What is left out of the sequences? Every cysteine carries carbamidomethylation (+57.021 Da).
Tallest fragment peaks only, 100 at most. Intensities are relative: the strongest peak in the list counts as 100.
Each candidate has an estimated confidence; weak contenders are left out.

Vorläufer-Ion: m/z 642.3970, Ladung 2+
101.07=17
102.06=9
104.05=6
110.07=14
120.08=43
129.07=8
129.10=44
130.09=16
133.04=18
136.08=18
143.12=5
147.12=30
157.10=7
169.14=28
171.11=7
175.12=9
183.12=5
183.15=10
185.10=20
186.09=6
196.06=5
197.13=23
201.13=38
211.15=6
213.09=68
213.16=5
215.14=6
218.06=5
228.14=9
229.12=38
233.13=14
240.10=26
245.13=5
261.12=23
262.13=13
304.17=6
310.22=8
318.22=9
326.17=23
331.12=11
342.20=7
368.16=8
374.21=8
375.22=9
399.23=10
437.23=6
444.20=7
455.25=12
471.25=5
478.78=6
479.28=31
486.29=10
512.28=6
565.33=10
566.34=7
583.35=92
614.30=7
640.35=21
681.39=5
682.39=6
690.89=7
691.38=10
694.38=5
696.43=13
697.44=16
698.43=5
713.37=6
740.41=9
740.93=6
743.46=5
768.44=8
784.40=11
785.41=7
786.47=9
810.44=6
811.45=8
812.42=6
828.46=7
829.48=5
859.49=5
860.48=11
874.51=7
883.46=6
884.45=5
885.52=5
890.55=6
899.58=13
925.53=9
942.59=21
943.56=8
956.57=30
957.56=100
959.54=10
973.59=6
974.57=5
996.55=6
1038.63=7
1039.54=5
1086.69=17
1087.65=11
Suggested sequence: DLIGVQNLLK(+43.01)K, 0.40; else something else, 0.60
Precursor neutral mass: 1282.779 Da
Assignments:
immonium Q	101.07
y1-H2O	129.10
y1-NH3	130.09
y1	147.12
a2	201.13
b2	229.12
y2	318.22
b3	342.20
b4	399.23
b7	740.41
y6	786.47
y8-NH3	925.53
y8	942.59
y9-NH3	1038.63

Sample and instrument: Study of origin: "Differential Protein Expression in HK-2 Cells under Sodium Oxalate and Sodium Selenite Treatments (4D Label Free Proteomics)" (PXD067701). Sampled organism(s): Homo sapiens. Digested with trypsin. Note that the data were acquired on Q Exactive with HCD fragmentation.